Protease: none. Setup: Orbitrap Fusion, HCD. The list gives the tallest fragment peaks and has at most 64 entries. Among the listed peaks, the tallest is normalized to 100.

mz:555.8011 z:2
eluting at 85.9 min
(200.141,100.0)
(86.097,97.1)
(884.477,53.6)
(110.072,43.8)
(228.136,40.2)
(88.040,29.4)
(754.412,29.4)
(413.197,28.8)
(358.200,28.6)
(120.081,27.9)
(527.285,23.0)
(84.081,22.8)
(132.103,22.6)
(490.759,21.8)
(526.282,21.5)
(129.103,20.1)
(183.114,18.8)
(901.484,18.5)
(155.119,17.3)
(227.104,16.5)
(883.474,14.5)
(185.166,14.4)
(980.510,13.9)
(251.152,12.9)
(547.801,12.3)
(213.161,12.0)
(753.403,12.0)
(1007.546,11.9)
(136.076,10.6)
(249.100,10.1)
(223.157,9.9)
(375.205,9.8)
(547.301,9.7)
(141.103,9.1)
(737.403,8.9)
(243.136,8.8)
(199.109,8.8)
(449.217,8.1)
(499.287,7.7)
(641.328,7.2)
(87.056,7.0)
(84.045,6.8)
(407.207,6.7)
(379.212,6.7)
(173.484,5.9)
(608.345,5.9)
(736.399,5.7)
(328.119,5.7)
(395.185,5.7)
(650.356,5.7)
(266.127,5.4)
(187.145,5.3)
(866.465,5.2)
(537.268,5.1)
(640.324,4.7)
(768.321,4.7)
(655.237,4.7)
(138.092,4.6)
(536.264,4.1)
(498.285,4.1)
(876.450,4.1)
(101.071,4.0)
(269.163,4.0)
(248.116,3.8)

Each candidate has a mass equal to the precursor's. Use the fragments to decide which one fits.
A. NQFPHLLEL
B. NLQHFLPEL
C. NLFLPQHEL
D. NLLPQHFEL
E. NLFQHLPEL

Final answer: E, NLFQHLPEL. Matching b and y ions: 1 for A, 6 for B, 5 for C, 3 for D and 9 for E.

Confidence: 0.99
Assigned peaks: 84.045 is E-H2O immonium, 86.097 is L/I immonium, 87.056 is a1, 101.071 is Q immonium, 110.072 is H immonium, 120.081 is F immonium, 132.103 is y1, 199.109 is int. PE-CO, 200.141 is a2, 223.157 is int. HL-CO, 227.104 is int. PE, 228.136 is b2, 243.136 is y2-H2O, 251.152 is int. HL, 266.127 is int. QH, 358.200 is y3, 375.205 is b3, 379.212 is int. QHL, 413.197 is int. FQH, 526.282 is int. LFQH, 608.345 is y5, 640.324 is b5, 736.399 is y6, 753.403 is b6, 883.474 is y7